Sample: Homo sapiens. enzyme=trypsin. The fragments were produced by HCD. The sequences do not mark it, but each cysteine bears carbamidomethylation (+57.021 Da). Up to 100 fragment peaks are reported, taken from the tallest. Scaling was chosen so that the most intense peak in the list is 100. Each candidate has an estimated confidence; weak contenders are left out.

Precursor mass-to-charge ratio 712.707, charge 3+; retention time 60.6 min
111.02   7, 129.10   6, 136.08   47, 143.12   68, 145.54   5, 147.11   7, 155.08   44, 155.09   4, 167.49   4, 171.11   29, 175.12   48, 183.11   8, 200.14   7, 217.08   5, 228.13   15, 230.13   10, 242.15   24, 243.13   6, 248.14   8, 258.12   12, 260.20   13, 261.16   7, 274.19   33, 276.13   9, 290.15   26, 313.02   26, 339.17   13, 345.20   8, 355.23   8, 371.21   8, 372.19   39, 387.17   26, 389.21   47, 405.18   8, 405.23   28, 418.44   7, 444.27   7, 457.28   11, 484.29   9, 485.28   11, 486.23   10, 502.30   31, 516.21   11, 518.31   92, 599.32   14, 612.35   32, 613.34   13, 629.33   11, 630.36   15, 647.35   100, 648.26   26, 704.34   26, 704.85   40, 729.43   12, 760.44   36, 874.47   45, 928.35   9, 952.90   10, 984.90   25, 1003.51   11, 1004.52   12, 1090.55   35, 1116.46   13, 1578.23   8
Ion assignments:
| m/z | ion |
|---|---|
| 175.12 | y1 +R |
| 274.19 | y2 +V |
| 405.23 | y3 +M |
| 518.31 | y4 +L |
| 647.35 | y5 +E |
| 760.44 | y6 +L |
| 874.47 | y7 +N |
| 1003.51 | y8 +E |
| 1090.55 | y9 +S |
| 704.34 | y12^2+ +PGY |
| 1004.52 | y17^2+ |
| 276.13 | b2 +QF |
| 389.21 | b3 +L |
| 502.30 | b4 +L |
| 630.36 | b5 +Q |
| 729.43 | b6 +V |
| 629.33 | y5-H2O |
| 258.12 | b2-H2O |
| 371.21 | b3-H2O |
| 372.19 | b3-NH3 |
| 484.29 | b4-H2O |
| 485.28 | b4-NH3 |
| 612.35 | b5-H2O |
| 613.34 | b5-NH3 |
| 248.14 | a2 |
| 155.08 | PG internal |
| 200.14 | QV-CO internal |
| 217.08 | SE internal |
| 228.13 | QV internal |
| 242.15 | LQ internal |
| 243.13 | LE internal |
| 261.16 | FL internal |
| 355.23 | LLQ internal |
| 405.18 | PGYS internal |
| 648.26 | PGYSEN internal |
| 136.08 | imm. Y |
| 704.85 | y12^2+ isotope |
Possible sequences:
#1 QFLLQVPGYSENLELMVR | 99%
PTMs: none
Formula: C97H154N24O28S
Bonds covered: 15 of 17
Source protein: BTB/POZ domain-containing protein KCTD14 (KCTD14, Q9BQ13)
Location: 137-154
Organism: Homo sapiens